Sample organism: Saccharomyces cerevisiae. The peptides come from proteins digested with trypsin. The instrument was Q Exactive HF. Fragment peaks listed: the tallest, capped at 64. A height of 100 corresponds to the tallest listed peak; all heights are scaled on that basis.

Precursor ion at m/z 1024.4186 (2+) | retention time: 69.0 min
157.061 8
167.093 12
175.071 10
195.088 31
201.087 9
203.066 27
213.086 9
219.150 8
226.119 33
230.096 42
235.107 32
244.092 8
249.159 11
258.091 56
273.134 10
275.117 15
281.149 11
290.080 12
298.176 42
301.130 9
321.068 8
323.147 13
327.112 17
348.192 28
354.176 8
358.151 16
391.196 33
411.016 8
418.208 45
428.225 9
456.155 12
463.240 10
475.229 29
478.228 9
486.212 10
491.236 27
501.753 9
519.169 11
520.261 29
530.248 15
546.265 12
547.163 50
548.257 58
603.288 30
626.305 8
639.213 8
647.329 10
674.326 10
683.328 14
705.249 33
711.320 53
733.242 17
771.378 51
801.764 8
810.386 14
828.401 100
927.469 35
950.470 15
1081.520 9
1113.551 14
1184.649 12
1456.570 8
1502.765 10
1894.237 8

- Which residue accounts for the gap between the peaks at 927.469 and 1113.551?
  Between the peaks lies a gap of 186.082, matching tryptophan (W), for which the residue mass is 186.079.

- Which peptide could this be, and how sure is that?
  SDGEPC[Carbamidomethyl]C[Carbamidomethyl]EWVGPAGAGHYV [near certain]

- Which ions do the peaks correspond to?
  [(175.071, "a_2"), (203.066, "b_2"), (226.119, "int. GPA"), (281.149, "y_2"), (323.147, "int. GAGH"), (354.176, "int. PAGAG"), (358.151, "int. GHY"), (418.208, "y_3"), (475.229, "y_4"), (491.236, "int. PAGAGH"), (546.265, "y_5"), (547.163, "int. EPC[Carbamidomethyl]C[Carbamidomethyl]"), (603.288, "y_6"), (674.326, "y_7"), (733.242, "int. PC[Carbamidomethyl]C[Carbamidomethyl]EW"), (771.378, "y_8"), (828.401, "y_9"), (927.469, "y_10"), (1113.551, "y_11")]

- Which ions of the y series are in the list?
  y2, y3, y4, y5, y6, y7, y8, y9, y10 and y11.

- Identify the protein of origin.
  6-phosphogluconate dehydrogenase, decarboxylating 1 (GND1, P38720), residues 163 to 181.